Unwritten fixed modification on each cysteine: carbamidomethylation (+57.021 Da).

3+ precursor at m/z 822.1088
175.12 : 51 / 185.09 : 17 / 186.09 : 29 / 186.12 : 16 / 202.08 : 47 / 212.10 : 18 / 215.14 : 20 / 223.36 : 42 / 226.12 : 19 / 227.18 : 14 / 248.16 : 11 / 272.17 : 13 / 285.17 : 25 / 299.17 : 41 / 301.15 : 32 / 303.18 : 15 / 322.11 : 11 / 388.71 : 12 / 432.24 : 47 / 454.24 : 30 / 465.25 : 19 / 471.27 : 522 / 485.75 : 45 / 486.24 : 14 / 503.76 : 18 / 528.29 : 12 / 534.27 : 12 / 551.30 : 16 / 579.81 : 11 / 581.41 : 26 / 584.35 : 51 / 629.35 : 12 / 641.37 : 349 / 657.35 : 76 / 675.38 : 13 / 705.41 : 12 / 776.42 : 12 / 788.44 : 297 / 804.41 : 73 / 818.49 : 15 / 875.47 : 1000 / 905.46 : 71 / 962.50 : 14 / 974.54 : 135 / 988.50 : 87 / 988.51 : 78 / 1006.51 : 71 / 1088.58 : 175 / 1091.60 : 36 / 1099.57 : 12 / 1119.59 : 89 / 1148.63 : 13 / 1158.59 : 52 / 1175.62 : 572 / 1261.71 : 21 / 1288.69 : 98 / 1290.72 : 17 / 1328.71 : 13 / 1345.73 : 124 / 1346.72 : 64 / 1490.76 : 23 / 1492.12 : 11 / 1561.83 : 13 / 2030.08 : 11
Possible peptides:
1) QRFPGAFTTLGLSNVSFGLPAGAR (confidence 98%)
PTMs: none | Molecular formula: C112H174N32O31 | Monoisotopic mass: 2463.3023 Da | Precursor mass error: +0.9 ppm | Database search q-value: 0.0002 | Protein's organism: Nitrososphaera viennensis | Observed mass: 2463.305 Da | Residues the ladder does not order: Q1-R2, P4-A6, P20-A21, G22-A23
Fragment assignments:
ion	m/z
y9	875.47
y12	1175.62
y5	471.27
y7	641.37
y8	788.44
y11	1088.58
y10	974.54
y14	1345.73
y13	1288.69
b10	1119.59
b9-H2O	988.50
b6	657.35
b7	804.41
b8	905.46
b9	1006.51
y6	584.35
y1	175.12
int. SN	202.08
b3	432.24
a10	1091.60
int. SNV	301.15
y5-NH3	454.24
b2	285.17
int. TL	215.14
int. PGA	226.12
b9^2+	503.76
b10-H2O^2+	551.30
y3	303.18
a6	629.35
a7	776.42
b11-H2O^2+	579.81

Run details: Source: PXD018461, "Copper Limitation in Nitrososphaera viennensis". Organism: Nitrososphaera viennensis EN76. Experimental condition: strain: EN76; material: cells; treatment: copper limitation (TETA chelator); time: 13 days; extract: TRIzol protein extract. The protease here was trypsin. Instrument | Q Exactive Plus. The peak lists were processed by MaxQuant, which moves fragments of known charge to their 1+ m/z.